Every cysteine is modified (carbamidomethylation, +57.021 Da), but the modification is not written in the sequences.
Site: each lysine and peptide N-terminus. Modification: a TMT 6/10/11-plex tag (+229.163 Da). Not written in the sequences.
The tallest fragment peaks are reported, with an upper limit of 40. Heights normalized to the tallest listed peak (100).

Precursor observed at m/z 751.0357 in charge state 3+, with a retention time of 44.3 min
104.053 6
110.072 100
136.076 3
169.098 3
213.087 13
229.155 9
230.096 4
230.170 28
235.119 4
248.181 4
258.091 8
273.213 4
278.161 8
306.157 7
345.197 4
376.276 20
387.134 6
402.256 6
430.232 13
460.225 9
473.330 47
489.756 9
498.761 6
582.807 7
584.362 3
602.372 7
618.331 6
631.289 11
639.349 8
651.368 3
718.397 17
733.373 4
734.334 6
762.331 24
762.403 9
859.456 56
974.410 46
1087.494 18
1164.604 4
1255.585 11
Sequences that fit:
  DDGNMPDIPAHPCEPK (prob. 0.99)
Calculated monoisotopic mass: 2250.0815 Da; Mass error: +1.7 ppm; Backbone bonds with an ion: 12 of 15; Precursor neutral mass: 2250.085 Da; Stretches of unproven order: G3-N4, P6-D7, P9-A10
Ions assigned: 110.072 -> immonium H; 859.456 -> y5; 473.330 -> y2; 974.410 -> b7; 230.170 -> cleaved tag; 762.331 -> b5; 376.276 -> y1; 1087.494 -> b8; 213.087 -> internal PD; 430.232 -> y5²⁺; 631.289 -> b4; 1255.585 -> b10; 762.403 -> y4; 489.756 -> y6-H2O²⁺; 460.225 -> b2; 639.349 -> y9²⁺; 258.091 -> internal PC; 306.157 -> internal PAH; 602.372 -> y3; 582.807 -> y8²⁺; 498.761 -> y6²⁺; 734.334 -> a5; 387.134 -> internal PCE; 104.053 -> immonium M; 235.119 -> internal HP; 230.096 -> internal PC-CO; 345.197 -> b1; 1164.604 -> y8; 169.098 -> internal PA; 584.362 -> y3-H2O

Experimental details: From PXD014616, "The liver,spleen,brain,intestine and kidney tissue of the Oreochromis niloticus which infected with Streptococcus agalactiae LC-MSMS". The sample comes from Oreochromis niloticus niloticus. Experimental condition: fraction: 5. Proteins were proteolysed with trypsin. The mass spectrometer used was Q Exactive, with HCD as the fragmentation method.